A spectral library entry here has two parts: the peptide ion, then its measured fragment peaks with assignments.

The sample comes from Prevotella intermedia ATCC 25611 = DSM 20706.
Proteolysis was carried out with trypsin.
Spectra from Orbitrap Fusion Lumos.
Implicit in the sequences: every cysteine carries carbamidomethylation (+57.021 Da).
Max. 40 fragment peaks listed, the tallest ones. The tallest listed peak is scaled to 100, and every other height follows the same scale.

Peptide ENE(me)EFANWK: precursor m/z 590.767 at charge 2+
665.341 ... 100 y5+
518.272 ... 70 y4+
116.070 ... 60
794.383 ... 54 y6+
333.192 ... 46 y2+
369.140 ... 42 b3-H2O+
447.235 ... 39 y3+
226.082 ... 39 b2-H2O+
937.441 ... 34 y7+
244.093 ... 28 b2+
147.113 ... 22 y1+
324.119 ... 18
209.055 ... 17
776.372 ... 17 y6-H2O+
102.055 ... 15 a1+
460.219 ... 15 y7-H2O++
333.156 ... 15 internal FAN
273.108 ... 14 internal E(me)E
199.071 ... 14
498.183 ... 14 b4-H2O+
159.092 ... 13 imm W
481.157 ... 13
421.136 ... 12
430.209 ... 12 y3-NH3+
181.061 ... 12
996.499 ... 11
748.384 ... 11
120.080 ... 11 imm F
449.130 ... 11
129.102 ... 10 y1-H2O+
341.146 ... 10
403.125 ... 9
157.133 ... 9
387.151 ... 9 b3+
130.086 ... 8 y1-NH3+
273.135 ... 8
241.082 ... 8
491.240 ... 8
453.162 ... 8
501.244 ... 7 y4-NH3+
Probability: 90%